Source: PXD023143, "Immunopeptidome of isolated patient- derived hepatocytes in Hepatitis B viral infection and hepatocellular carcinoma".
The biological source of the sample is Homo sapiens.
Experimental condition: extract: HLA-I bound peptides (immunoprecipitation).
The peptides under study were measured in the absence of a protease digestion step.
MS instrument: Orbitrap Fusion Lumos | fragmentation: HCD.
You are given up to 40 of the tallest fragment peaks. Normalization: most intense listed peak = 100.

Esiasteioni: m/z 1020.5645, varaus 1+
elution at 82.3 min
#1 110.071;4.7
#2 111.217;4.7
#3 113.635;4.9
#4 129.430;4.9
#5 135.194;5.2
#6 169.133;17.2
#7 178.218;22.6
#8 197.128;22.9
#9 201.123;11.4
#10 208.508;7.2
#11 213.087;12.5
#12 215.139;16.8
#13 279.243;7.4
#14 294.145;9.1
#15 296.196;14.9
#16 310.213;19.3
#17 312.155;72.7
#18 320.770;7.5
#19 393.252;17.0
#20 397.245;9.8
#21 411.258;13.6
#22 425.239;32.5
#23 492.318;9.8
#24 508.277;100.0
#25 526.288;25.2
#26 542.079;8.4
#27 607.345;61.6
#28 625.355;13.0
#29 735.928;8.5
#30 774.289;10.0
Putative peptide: DPVLTVITY, probability 99%
Theoretical neutral mass: 1019.5539 Da; Precursor error: +3.2 ppm; Cleavages seen: 5 of 8
Marked peaks: 508.277: b5-H2O, 312.155: b3, 607.345: b6-H2O, 425.239: b4, 526.288: b5, 197.128: internal PV, 310.213: internal PVL, 169.133: internal PV-CO, 215.139: internal LT, 411.258: internal PVLT, 625.355: b6, 213.087: b2, 201.123: internal TV, 397.245: a4